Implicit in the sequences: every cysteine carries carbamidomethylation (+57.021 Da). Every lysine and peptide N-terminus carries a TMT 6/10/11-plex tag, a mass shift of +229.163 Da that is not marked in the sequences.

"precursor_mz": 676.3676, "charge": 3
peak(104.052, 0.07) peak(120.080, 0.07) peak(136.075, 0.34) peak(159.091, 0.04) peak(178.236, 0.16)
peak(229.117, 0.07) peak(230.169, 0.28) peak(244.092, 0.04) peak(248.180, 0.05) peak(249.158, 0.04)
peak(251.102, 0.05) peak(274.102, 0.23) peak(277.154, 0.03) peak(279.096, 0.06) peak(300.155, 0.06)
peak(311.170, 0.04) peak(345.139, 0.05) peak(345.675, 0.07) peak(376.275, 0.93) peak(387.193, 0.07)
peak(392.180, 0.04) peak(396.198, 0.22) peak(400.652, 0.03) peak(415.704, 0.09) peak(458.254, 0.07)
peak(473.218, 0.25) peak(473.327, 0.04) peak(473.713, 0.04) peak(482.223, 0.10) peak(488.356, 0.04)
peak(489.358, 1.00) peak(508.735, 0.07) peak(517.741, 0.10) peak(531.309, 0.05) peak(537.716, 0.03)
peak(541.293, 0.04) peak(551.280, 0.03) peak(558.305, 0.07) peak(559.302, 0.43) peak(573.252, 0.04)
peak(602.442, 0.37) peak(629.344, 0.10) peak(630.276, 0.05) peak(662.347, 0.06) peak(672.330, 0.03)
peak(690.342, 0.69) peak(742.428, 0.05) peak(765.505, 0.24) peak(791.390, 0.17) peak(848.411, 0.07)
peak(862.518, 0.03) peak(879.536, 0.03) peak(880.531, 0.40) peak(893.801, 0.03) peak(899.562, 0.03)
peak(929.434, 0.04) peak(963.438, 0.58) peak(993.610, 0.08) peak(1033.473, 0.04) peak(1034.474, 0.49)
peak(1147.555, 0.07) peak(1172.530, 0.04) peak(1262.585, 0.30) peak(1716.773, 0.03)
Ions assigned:
376.275 → y1
489.358 → y2
602.442 → y3
765.505 → y4
880.531 → y5
993.610 → y6
458.254 → b3
559.302 → b4
690.342 → b5
791.390 → b6
848.411 → b7
963.438 → b8
1034.474 → b9
1147.555 → b10
1262.585 → b11
862.518 → y5-H2O
541.293 → b4-H2O
672.330 → b5-H2O
531.309 → a4
662.347 → a5
229.117 → internal-ID
244.092 → internal-GDA
249.158 → internal-YL-CO
251.102 → internal-DY-CO
274.102 → internal-TGD
277.154 → internal-YL
279.096 → internal-DY
300.155 → internal-DAI
345.139 → internal-TGDA
392.180 → internal-IDY
104.052 → imm M
136.075 → imm Y
230.169 → tag ion
Proposed sequence: GGNTMTGDAIDYLIK 0.99
Elemental formula: C83[13C]8H149N19[15N]2O28S | Precursor mass error: -0.1 ppm | Source protein: Collagen type XII alpha 1 chain (COL12A1, A0ABI7XGY5) | Species: Felis catus | Observed mass: 2026.081 Da

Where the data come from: The sample analysed here came from Felis catus. The sample: material: kidney cortex. Enzyme: trypsin. Source instrument: Orbitrap Fusion Lumos.